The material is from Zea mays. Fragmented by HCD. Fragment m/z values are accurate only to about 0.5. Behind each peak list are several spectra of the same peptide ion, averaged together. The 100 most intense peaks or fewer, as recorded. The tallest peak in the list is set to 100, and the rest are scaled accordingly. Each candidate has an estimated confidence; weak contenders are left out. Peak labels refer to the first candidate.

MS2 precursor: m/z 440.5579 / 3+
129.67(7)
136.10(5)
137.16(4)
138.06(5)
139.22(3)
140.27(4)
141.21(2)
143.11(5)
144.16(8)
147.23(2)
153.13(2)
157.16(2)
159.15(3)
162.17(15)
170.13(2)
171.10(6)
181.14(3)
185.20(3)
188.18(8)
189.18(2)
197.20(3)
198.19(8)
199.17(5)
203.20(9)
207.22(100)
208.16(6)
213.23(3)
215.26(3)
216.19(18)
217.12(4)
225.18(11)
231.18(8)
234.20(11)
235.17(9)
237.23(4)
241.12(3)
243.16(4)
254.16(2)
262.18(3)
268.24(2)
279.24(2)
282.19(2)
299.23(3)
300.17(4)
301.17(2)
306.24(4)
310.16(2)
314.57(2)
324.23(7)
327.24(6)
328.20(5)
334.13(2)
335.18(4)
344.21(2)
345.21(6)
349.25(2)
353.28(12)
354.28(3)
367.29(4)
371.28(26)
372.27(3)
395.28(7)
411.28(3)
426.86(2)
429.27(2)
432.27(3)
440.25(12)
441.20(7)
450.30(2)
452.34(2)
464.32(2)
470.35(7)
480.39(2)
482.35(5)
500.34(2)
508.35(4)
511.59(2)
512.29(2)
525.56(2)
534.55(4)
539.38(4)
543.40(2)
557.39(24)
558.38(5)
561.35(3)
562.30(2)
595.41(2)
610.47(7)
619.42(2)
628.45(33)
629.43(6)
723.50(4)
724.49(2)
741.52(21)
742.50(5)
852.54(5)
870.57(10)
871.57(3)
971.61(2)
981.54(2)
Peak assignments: 147.23 (y1); 207.22 (a2); 216.19 (y2-H2O); 234.20 (y2); 349.25 (b3); 353.28 (y3-H2O); 371.28 (y3); 372.27 (y3 isotope); 432.27 (b4-H2O); 450.30 (b4); 452.34 (y4-H2O); 470.35 (y4); 539.38 (y5-H2O); 543.40 (y10++); 557.39 (y5); 558.38 (y5 isotope); 561.35 (b5-H2O); 628.45 (y6); 629.43 (y6 isotope); 741.52 (y7); 742.50 (y7 isotope); 870.57 (y8); 871.57 (y8 isotope); 971.61 (y9)
Top hit: SFNTELASVHSK [99%]
Modifications: none
Elemental formula: C57H90N16O20
Monoisotopic mass: 1318.6517 Da
Bond coverage: 10 of 11